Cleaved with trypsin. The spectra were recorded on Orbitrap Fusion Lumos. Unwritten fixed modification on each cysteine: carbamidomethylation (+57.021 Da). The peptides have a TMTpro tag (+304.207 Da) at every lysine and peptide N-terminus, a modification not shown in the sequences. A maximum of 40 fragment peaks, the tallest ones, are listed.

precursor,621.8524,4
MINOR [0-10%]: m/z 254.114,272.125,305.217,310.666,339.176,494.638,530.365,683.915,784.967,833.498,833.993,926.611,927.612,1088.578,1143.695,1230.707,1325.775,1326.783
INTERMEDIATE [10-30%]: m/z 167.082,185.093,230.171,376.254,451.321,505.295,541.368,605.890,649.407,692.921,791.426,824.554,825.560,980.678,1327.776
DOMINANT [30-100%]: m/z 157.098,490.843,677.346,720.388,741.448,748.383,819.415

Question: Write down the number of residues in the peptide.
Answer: It contains 16 residues.

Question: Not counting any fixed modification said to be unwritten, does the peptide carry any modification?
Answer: Nope.

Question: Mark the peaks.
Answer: 451.321: y1+ +K; 980.678: y3+ +PK; 490.843: y3++; 541.368: y4++ +T; 605.890: y5++ +E; 649.407: y6++ +S; 692.921: y7++ +S; 741.448: y8++ +P; 494.638: y8+++; 784.967: y9++ +S; 833.498: y10++ +P; 376.254: b1+ +A; 505.295: b2+ +E; 677.346: b4+ +DG; 748.383: b5+ +A; 819.415: b6+ +A; 683.915: y7-H2O++; 720.388: a5+; 791.426: a6+; 157.098: internal-PS-CO; 167.082: internal-PS-H2O; 185.093: internal-PS; 254.114: internal-SPS-H2O; 272.125: internal-SPS; 530.365: internal-PK; 305.217: tag ion; 833.993: y10++ isotope

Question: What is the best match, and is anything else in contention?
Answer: AEDGAAPSPSSETPKK, firm

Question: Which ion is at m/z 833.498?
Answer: Identity of m/z 833.498: y10++ - the last 10 residues (PSPSSETPKK), charge 2+.

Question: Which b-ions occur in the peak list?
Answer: b1, b2, b4, b5 and b6.